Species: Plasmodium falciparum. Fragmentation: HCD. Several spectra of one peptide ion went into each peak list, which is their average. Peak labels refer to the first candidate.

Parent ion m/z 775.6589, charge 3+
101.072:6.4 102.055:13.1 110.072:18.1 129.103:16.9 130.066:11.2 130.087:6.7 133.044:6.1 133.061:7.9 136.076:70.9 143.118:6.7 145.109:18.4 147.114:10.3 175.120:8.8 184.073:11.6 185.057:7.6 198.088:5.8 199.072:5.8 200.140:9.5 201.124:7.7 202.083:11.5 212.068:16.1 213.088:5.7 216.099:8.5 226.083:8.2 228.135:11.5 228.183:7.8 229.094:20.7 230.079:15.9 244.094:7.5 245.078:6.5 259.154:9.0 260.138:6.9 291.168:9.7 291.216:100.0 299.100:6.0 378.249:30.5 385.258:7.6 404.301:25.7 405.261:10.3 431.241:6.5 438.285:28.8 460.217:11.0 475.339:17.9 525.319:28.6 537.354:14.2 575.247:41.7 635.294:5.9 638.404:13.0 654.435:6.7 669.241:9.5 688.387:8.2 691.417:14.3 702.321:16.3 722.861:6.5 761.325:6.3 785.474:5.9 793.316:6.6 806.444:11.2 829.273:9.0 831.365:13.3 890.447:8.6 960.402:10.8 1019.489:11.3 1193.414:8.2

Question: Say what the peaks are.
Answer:
  291.22 y_1 +K(itraq4)
  378.25 y_2 +S
  525.32 y_3 +F
  688.39 y_4 +Y
  890.45 y_6 +DS
  1019.49 y_7 +E
  259.15 b_1 +(itraq4)-N
  669.24 b_4 +S(ph)NE
  829.27 b_5 +C(cam)
  1193.41 b_9
  184.07 int SGG-H2O
  202.08 int SGG
  228.14 int GGI
  102.06 Imm-E
  133.04 Imm-C(cam)
  136.08 Imm-Y
  145.11 tag ion

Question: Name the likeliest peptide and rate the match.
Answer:
1. (itraq4)-NS(ph)NEC(cam)YSGGIEDSYFSK(itraq4) - fairly high
2. (itraq4)-NSNEC(cam)Y(ph)SGGIEDSYFSK(itraq4) - very low

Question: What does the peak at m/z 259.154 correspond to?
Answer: m/z 259.154, ion b_1, the first residue (N), charge 1+.

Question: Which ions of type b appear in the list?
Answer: b1, b4, b5 and b9.

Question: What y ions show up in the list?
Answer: y1, y2, y3, y4, y6 and y7.